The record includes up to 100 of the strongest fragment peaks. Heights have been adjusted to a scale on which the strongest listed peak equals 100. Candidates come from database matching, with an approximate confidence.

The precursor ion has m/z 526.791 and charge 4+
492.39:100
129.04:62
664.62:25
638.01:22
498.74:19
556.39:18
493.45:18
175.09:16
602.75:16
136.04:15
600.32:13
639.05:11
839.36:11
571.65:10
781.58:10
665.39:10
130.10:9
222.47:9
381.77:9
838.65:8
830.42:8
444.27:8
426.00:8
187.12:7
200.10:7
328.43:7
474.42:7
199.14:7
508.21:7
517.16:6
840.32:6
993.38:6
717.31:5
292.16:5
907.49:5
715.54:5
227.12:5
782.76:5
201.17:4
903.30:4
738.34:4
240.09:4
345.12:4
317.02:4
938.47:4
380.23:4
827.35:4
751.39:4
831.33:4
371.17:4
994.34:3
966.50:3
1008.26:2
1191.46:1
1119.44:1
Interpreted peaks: 175.09 [y1], 444.27 [y3], 638.01 [y10++], 781.58 [y13++], 839.36 [y14++], 903.30 [y15++], 602.75 [y15+++], 664.62 [y17+++], 717.31 [b7], 830.42 [b8], 993.38 [b9], 966.50 [y8-NH3], 492.39 [y12+++ or y8++], 556.39 [y9++ or y4-NH3], 136.04 [immonium Y], 831.33 [b8 isotope], 994.34 [b9 isotope]
Possible peptides:
1) LGEKDSSLYKPALEELRR, probability 0.99
Molecular formula: C92H154N26O30
Explained intensity: 47%
Backbone bonds with an ion: 9 of 17
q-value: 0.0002
Observed mass: 2103.135 Da

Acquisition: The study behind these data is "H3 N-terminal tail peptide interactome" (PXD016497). Biological source: Xenopus laevis. Recorded for this sample: material: egg extract; extract: biotinylated H3.3 N-terminal tail peptide pull-down, streptavidin beads. Peptides were generated by digestion with trypsin. Run on Orbitrap Fusion, fragmented with HCD. Fragment m/z values are accurate only to about 0.5.